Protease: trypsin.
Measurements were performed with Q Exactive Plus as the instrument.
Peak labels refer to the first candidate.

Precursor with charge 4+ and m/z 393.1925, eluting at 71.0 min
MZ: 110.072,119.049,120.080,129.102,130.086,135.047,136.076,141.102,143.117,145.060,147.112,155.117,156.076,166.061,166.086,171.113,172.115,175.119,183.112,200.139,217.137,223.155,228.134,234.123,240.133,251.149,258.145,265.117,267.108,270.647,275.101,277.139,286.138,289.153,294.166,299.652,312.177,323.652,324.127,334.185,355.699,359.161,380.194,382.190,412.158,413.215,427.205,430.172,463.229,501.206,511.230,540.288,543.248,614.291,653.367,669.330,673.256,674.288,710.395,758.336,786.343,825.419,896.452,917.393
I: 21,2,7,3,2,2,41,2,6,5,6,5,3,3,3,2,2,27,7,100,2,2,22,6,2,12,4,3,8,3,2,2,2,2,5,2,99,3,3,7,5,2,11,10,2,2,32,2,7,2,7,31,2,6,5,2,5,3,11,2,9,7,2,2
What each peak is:
175.12: y1 +R
312.18: y2 +H
427.21: y3 +D
540.29: y4 +L
270.65: y4++
653.37: y5 +L
710.40: y6 +G
355.70: y6++
825.42: y7 +N[Deamidated]
413.22: y7++
896.45: y8 +A
382.19: b3 +MLH
511.23: b4 +E
674.29: b5 +Y
917.39: b8 +AN[Deamidated]G
294.17: y2-H2O
217.14: a2
143.12: GL-CO internal
171.11: GL internal
223.16: LH-CO internal
251.15: LH internal
267.11: HE internal
286.14: N[Deamidated]GL internal
380.19: LHE internal
412.16: HEY-H2O internal
430.17: HEY internal
501.21: HEYA internal
110.07: imm H
136.08: imm Y
Top candidate: MLHEYAN[Deamidated]GLLDHR
Reliability: 0.99
Mods: deamidation on N7; Formula: C68H104N20O21S; Monoisotopic mass: 1568.7406 Da; Precursor error: +0.2 ppm; Backbone bonds with an ion: 10 of 12; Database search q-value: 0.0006; Order not fixed by the main ion series: M1-H3